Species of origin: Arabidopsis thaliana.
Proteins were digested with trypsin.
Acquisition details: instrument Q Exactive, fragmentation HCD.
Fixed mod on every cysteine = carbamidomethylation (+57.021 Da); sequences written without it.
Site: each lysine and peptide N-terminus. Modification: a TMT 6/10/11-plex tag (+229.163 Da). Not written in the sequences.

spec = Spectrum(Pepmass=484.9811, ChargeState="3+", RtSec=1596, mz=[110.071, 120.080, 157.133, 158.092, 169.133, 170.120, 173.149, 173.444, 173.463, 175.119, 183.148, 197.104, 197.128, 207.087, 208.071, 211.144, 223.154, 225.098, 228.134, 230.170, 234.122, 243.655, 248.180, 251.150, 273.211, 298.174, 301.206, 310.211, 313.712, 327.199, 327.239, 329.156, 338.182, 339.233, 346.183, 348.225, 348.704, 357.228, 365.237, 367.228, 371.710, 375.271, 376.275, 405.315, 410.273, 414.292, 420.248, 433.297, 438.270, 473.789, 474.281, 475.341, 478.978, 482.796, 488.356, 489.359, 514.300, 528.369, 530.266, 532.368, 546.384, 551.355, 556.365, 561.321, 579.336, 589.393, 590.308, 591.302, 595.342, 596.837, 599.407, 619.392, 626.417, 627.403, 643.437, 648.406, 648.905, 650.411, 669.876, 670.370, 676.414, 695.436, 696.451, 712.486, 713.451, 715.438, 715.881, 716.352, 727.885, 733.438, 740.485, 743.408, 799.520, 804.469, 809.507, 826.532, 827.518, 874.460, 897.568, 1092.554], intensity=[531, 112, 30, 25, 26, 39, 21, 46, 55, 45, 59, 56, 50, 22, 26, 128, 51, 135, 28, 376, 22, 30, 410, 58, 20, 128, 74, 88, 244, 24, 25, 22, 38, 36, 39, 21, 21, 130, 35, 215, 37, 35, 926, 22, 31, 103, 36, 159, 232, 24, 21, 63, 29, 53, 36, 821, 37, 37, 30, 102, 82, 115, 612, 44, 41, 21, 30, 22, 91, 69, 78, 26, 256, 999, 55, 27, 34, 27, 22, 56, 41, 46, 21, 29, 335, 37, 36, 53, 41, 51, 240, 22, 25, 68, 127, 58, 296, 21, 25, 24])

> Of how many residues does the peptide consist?
10 amino acid residues.

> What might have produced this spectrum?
{"AIAAAISHLK": "almost certain, 99%"}

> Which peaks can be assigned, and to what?
y_1 (376.275); y_2 (489.359); y_3 (626.417); y_3++ (313.712); y_4 (713.451); y_4++ (357.228); y_5 (826.532); y_6 (897.568); b_1 (301.206); b_2 (414.292); b_4 (556.365); b_5 (627.403); b_6 (740.485); b_7 (827.518); b_8++ (482.796); y_4-H2O (695.436); y_4-H2O++ (348.225); b_7-H2O (809.507); b_8-H2O++ (473.789); a_1 (273.211); a_4 (528.369); a_5 (599.407); a_6 (712.486); a_7 (799.520); prec-H2O+++ (478.978); SH-CO internal (197.104); SH-H2O internal (207.087); HL-CO internal (223.154); SH internal (225.098); HL internal (251.150); ISH internal (338.182); immonium H (110.071); whole tag (230.170)

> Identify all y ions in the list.
y1, y2, y3, y4, y5 and y6.